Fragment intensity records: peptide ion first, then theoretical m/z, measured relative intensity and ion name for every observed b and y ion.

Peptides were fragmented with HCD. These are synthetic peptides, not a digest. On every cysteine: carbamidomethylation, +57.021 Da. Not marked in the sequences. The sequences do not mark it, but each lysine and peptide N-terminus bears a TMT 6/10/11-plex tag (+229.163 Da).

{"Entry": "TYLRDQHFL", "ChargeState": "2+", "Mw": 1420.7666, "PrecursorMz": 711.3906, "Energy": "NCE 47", "peakList": [[279.1703,0.170,"y2"],[331.2179,0.730,"b1"],[382.2368,0.090,"b4^2"],[416.2292,0.370,"y3"],[439.7503,0.450,"b5^2"],[464.7536,0.030,"y7^2"],[494.2812,1.000,"b2"],[503.7796,0.060,"b6^2"],[572.3090,0.040,"b7^2"],[607.3653,0.550,"b3"],[659.3148,0.040,"y5"],[763.4664,0.070,"b4"],[815.4158,0.050,"y6"],[878.4933,0.350,"b5"],[928.4999,0.040,"y7"],[1006.5519,0.050,"b6"],[1091.5632,0.040,"y8"]]}

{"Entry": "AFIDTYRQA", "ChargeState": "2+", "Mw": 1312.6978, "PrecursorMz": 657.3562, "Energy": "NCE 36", "peakList": [[218.1135,0.090,"y2"],[301.2073,0.440,"b1"],[374.2146,0.060,"y3"],[448.2757,0.330,"b2"],[537.2780,0.070,"y4"],[548.8030,0.530,"b7^2"],[561.3598,0.210,"b3"],[612.8323,0.070,"b8^2"],[638.3256,0.990,"y5"],[676.3867,1.000,"b4"],[753.3526,0.140,"y6"],[777.4344,0.400,"b5"],[866.4366,0.130,"y7"],[940.4977,0.150,"b6"],[1013.5051,0.220,"y8"]]}

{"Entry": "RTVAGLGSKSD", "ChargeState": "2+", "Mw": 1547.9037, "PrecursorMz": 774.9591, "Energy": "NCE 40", "peakList": [[134.0448,0.071,"y1"],[386.2713,1.000,"b1"],[487.3190,0.143,"b2"],[578.3347,0.286,"y3"],[586.3874,0.143,"b3"],[657.4245,0.214,"b4"],[664.9244,0.571,"b9^2"],[708.4404,0.500,"b10^2"],[714.4460,0.214,"b5"],[722.3882,0.500,"y5"],[827.5300,0.143,"b6"],[835.4723,0.143,"y6"],[892.4937,0.714,"y7"],[963.5308,0.571,"y8"],[971.5836,0.286,"b8"],[1062.5992,0.286,"y9"],[1163.6470,0.571,"y10"]]}

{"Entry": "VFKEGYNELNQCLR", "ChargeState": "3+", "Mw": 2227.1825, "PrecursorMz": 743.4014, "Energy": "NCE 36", "peakList": [[175.1190,0.610,"y1"],[288.2030,0.090,"y2"],[329.2386,0.470,"b1"],[417.2861,0.190,"b3^2"],[448.2337,0.160,"y3"],[476.3070,0.120,"b2"],[481.8074,0.370,"b4^2"],[510.3181,0.340,"b5^2"],[576.2922,0.120,"y4"],[591.8498,0.310,"b6^2"],[648.8713,0.340,"b7^2"],[690.3351,0.330,"y5"],[713.3926,1.000,"b8^2"],[769.9346,0.450,"b9^2"],[803.4193,0.440,"y6"],[826.9561,0.320,"b10^2"],[890.9854,0.230,"b11^2"],[932.4619,0.210,"y7"],[950.4828,0.660,"y13^2"],[971.0007,0.090,"b12^2"],[1027.5427,0.410,"b13^2"],[1046.5048,0.310,"y8"],[1209.5681,0.100,"y9"],[1266.5896,0.490,"y10"],[1395.6321,0.250,"y11"]]}

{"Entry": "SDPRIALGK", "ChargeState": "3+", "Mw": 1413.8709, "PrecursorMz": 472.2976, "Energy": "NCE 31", "peakList": [[432.2292,0.520,"b2"],[433.2972,0.010,"y2"],[492.3318,1.000,"y7^2"],[617.4184,0.010,"y4"],[730.5024,0.020,"y5"]]}

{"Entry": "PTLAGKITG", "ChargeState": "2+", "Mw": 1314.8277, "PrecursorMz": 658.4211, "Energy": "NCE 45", "peakList": [[177.0870,0.020,"y2"],[327.2230,0.040,"b1"],[428.2707,1.000,"b2"],[513.8392,0.250,"b6^2"],[541.3547,0.680,"b3"],[570.3813,0.050,"b7^2"],[612.3918,0.490,"b4"],[647.4290,0.180,"y4"],[669.4133,0.250,"b5"],[704.4504,0.390,"y5"],[775.4875,0.290,"y6"],[888.5716,0.110,"y7"],[989.6193,0.040,"y8"]]}

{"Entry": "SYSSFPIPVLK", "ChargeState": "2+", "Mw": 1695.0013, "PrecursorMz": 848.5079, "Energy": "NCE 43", "peakList": [[317.2022,0.620,"b1"],[376.2757,0.800,"y1"],[480.2656,0.320,"b2"],[489.3598,0.620,"y2"],[567.2976,0.460,"b3"],[588.4282,0.090,"y3"],[654.3297,0.730,"b4"],[685.4810,1.000,"y4"],[798.5651,0.040,"y5"],[801.3980,0.580,"b5"],[895.6178,0.120,"y6"],[898.4508,0.110,"b6"],[1011.5349,0.120,"b7"],[1042.6863,0.020,"y7"],[1207.6560,0.010,"b9"]]}

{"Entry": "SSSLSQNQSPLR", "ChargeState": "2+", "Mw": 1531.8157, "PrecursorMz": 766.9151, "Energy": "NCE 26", "peakList": [[175.1190,0.699,"y1"],[317.2022,0.796,"b1"],[385.2558,0.516,"y3"],[404.2343,0.462,"b2"],[472.2878,0.355,"y4"],[491.2663,0.323,"b3"],[604.3503,0.699,"b4"],[714.3893,0.312,"y6"],[929.4799,0.720,"y8"],[1042.5640,0.269,"y9"],[1061.5425,0.591,"b8"],[1129.5961,0.462,"y10"],[1148.5745,1.000,"b9"],[1216.6281,0.742,"y11"],[1358.7113,0.344,"b11"]]}

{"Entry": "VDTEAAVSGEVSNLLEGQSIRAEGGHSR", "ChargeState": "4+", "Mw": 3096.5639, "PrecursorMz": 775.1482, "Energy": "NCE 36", "peakList": [[175.1190,0.060,"y1"],[329.2386,0.020,"b1"],[435.2205,0.010,"y8^2"],[444.2656,0.050,"b2"],[513.2528,0.080,"y5"],[535.2785,0.030,"y10^2"],[545.3132,0.020,"b3"],[599.3078,0.020,"y11^2"],[627.8185,0.260,"y12^2"],[642.2954,0.020,"y6"],[674.3558,0.270,"b4"],[692.3398,0.230,"y13^2"],[713.3325,0.030,"y7"],[745.3929,0.520,"b5"],[748.8818,0.480,"y14^2"],[805.4239,0.200,"y15^2"],[816.4301,1.000,"b6"],[862.4454,0.280,"y16^2"],[905.9614,0.820,"y17^2"],[915.4985,0.350,"b7"],[955.4955,0.370,"y18^2"],[1002.5305,0.080,"b8"],[1020.0168,0.110,"y19^2"],[1048.5276,0.390,"y20^2"],[1059.5520,0.040,"b9"],[1092.0436,0.680,"y21^2"],[1141.5778,0.110,"y22^2"],[1177.0964,0.030,"y23^2"],[1188.5946,0.140,"b10"],[1287.6630,0.020,"b11"]]}

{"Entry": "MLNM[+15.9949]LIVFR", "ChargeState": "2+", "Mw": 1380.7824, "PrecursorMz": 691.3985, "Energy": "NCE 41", "peakList": [[175.1190,1.000,"y1"],[322.1874,0.130,"y2"],[361.2107,0.510,"b1"],[421.2558,0.100,"y3"],[474.2948,0.310,"b2"],[534.3398,0.080,"y4"],[588.3377,0.570,"b3"],[647.4239,0.150,"y5"],[735.3731,0.180,"b4"],[848.4572,0.100,"b5"],[961.5412,0.030,"b6"]]}

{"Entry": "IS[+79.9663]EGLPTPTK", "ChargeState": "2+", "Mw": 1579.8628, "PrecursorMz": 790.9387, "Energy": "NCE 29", "peakList": [[343.2543,0.250,"b1"],[376.2757,0.200,"y1"],[477.3234,0.020,"y2"],[510.2526,0.060,"b2"],[574.3762,0.540,"y3"],[639.2952,0.070,"b3"],[675.4238,0.060,"y4"],[696.3167,0.080,"b4"],[772.4766,1.000,"y5"],[809.4008,0.370,"b5"],[885.5607,0.060,"y6"],[942.5822,0.140,"y7"],[1007.5012,0.010,"b7"],[1071.6248,0.080,"y8"]]}

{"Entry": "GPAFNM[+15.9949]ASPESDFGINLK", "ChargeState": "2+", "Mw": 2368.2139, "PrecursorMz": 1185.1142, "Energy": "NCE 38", "peakList": [[287.1917,0.460,"b1"],[376.2757,1.000,"y1"],[384.2444,0.070,"b2"],[455.2816,0.440,"b3"],[489.3598,0.450,"y2"],[602.3500,0.420,"b4"],[603.4027,0.690,"y3"],[716.3929,0.520,"b5"],[718.3851,0.040,"y11^2"],[773.5082,0.290,"y5"],[863.4283,0.080,"b6"],[920.5767,0.460,"y6"],[934.4654,0.070,"b7"],[1021.4974,0.100,"b8"],[1035.6036,0.080,"y7"],[1122.6356,0.130,"y8"],[1251.6782,0.020,"y9"],[1348.7310,0.240,"y10"],[1435.7631,0.100,"y11"],[1506.8002,0.040,"y12"]]}

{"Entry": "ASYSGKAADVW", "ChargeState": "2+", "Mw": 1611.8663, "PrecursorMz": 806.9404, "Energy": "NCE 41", "peakList": [[205.0972,0.030,"y1"],[301.2073,0.270,"b1"],[304.1656,0.010,"y2"],[388.2393,0.250,"b2"],[526.8107,0.160,"b6^2"],[551.3027,0.170,"b3"],[562.3292,0.120,"b7^2"],[597.8478,0.100,"b8^2"],[638.3347,0.160,"b4"],[655.3613,1.000,"b9^2"],[695.3562,0.100,"b5"],[704.8954,0.040,"b10^2"],[918.5247,0.020,"y6"],[975.5461,0.040,"y7"],[1052.6140,0.010,"b6"],[1062.5781,0.050,"y8"],[1225.6415,0.020,"y9"],[1309.7152,0.020,"b9"],[1312.6735,0.040,"y10"]]}

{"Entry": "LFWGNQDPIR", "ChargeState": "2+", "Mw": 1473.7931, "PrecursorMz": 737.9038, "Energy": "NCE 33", "peakList": [[175.1190,0.150,"y1"],[343.2543,0.180,"b1"],[385.2558,1.000,"y3"],[490.3227,0.130,"b2"],[676.4020,0.060,"b3"],[733.4235,0.020,"b4"],[799.4057,0.040,"y7"],[847.4664,0.020,"b5"],[975.5250,0.020,"b6"],[985.4850,0.040,"y8"],[1090.5519,0.240,"b7"],[1132.5535,0.050,"y9"],[1300.6887,0.010,"b9"]]}